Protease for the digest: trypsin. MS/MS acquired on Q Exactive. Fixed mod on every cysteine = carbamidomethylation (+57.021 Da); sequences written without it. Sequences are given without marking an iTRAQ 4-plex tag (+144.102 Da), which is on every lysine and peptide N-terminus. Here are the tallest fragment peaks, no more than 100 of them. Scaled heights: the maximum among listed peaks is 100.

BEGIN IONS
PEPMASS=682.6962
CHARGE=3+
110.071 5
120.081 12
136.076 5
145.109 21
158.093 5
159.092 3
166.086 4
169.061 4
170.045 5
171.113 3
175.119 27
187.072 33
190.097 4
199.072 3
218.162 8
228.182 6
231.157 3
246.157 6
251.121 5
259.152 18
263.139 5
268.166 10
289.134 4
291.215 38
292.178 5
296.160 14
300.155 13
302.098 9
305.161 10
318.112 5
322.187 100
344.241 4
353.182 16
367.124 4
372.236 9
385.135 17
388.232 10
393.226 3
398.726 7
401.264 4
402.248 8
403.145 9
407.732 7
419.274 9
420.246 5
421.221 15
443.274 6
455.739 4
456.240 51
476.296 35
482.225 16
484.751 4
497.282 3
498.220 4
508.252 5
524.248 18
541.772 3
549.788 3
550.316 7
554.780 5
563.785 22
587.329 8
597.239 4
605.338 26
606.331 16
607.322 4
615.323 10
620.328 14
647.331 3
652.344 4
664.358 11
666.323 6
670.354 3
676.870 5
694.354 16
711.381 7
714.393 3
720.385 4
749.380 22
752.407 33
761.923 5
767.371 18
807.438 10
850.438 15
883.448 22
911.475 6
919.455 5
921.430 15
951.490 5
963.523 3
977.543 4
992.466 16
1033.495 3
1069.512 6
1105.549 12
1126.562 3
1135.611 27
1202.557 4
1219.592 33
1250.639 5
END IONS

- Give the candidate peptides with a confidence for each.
  1. TYDKN[Deamidated]GTGLLSVADFR (confidence 0.99)

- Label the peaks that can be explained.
  120.081 -> imm. F; 136.076 -> imm. Y; 145.109 -> intact tag; 158.093 -> y1-17; 175.119 -> y1; 218.162 -> a1; 246.157 -> b1; 305.161 -> y2-17; 322.187 -> y2; 398.726 -> b4(2+); 456.240 -> b5(2+); 484.751 -> b6(2+); 508.252 -> y4; 524.248 -> b3; 554.780 -> b8-18(2+); 563.785 -> b8(2+); 607.322 -> y5; 620.328 -> b9(2+); 666.323 -> internal YDKN[Deamidated]; 676.870 -> b10(2+); 694.354 -> y6; 711.381 -> b11-18(2+); 720.385 -> b11(2+); 761.923 -> y13(2+); 807.438 -> y7; 911.475 -> b5; 977.543 -> y9; 1126.562 -> b8; 1135.611 -> y11; 1250.639 -> y12

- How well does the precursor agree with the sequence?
  The computed m/z is 682.6964; the error is therefore -0.3 ppm.

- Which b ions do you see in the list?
  b1, b3, b4, b5, b6, b8, b9, b10 and b11.

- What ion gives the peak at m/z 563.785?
  m/z 563.785 = b8(2+); the first 8 residues (TYDKNGTG), charge 2+.